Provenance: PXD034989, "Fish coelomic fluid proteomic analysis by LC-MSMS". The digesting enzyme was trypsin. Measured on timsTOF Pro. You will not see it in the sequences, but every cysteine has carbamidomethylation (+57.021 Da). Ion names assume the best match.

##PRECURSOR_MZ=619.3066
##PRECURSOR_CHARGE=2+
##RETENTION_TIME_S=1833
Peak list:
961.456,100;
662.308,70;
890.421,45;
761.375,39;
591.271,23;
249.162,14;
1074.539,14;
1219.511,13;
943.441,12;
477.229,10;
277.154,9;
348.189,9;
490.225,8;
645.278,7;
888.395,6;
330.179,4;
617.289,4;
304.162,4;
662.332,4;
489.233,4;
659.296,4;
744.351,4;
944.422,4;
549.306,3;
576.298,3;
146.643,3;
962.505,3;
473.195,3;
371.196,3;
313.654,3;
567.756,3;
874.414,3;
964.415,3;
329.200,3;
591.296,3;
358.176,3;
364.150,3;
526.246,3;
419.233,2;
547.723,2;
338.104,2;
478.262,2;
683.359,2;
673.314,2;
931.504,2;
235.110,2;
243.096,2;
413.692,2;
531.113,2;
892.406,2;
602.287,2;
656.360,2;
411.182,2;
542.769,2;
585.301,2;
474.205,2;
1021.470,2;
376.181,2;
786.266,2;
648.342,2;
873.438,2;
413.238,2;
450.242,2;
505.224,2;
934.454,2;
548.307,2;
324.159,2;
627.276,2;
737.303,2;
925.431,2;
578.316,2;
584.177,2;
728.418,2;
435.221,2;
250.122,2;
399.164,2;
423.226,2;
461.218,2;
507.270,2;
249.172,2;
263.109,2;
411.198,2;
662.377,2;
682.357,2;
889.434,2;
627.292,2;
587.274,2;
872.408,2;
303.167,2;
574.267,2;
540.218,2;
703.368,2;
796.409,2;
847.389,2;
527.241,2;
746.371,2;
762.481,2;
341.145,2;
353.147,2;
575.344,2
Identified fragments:
249.162,a2
277.154,b2
304.162,y2
330.179,b3-H2O
348.189,b3
413.238,internal LAEV
473.195,y4-NH3
477.229,b4
490.225,y4
548.307,a5
576.298,b5
591.271,y5
645.278,y6-NH3
662.308,y6
744.351,y7-NH3
761.375,y7
872.408,y8-H2O
890.421,y8
934.454,b9
943.441,y9-H2O
944.422,y9-NH3
961.456,y9
1074.539,y10
ID: YLAEVATGEER
Match confidence: 99%
Chemical formula: C53H84N14O20 | Matched intensity: 68% | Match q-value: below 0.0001 | Protein: 14-3-3 domain-containing protein (LOC116066583, A0A8C9XWR8) | Location: 131-141 | Precursor neutral mass: 1236.599 Da | Residues whose order the peaks leave open: G8-E9, E10-R11